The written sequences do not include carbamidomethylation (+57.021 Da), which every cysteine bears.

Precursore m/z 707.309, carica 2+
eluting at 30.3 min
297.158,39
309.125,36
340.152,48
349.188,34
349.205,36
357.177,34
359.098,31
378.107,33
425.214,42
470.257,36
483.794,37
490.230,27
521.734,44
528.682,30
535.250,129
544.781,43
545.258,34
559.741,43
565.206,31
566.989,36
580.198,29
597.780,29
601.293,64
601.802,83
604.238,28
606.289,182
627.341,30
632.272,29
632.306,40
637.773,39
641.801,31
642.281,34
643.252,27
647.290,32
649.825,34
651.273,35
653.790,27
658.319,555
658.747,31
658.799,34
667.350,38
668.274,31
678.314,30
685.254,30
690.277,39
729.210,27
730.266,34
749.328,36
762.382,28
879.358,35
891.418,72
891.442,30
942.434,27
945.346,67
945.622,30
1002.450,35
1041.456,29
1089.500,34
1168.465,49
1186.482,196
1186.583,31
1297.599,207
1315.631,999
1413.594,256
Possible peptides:
1) NIS(+79.97)QELNMEQK	high
Modified residues: phosphorylation on S3; Matched intensity: 36%; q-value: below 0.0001; Source protein: PHD finger protein 14 (PHF14, O94880); Location: 934-944; Order taken from the database: N1-I2, S3-Q4, L6-N7, M8-K11
Fragment assignments:
mz,ion
297.158,b3-H3PO4
357.177,int(ELN)
378.107,b3-NH3
425.214,b4-H3PO4
535.250,y4
601.293,y10-H3PO4(2+)
632.272,y5-NH3
658.319,precursor-H3PO4(2+)
667.350,b6-H3PO4
762.382,y6
879.358,b7
891.418,y7
1002.450,y8-NH3
1041.456,b9-H3PO4
1168.465,y9-H2O
1186.482,y9
1413.594,precursor

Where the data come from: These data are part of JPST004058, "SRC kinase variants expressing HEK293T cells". Organism(s): Homo sapiens. Proteolysis was carried out with trypsin.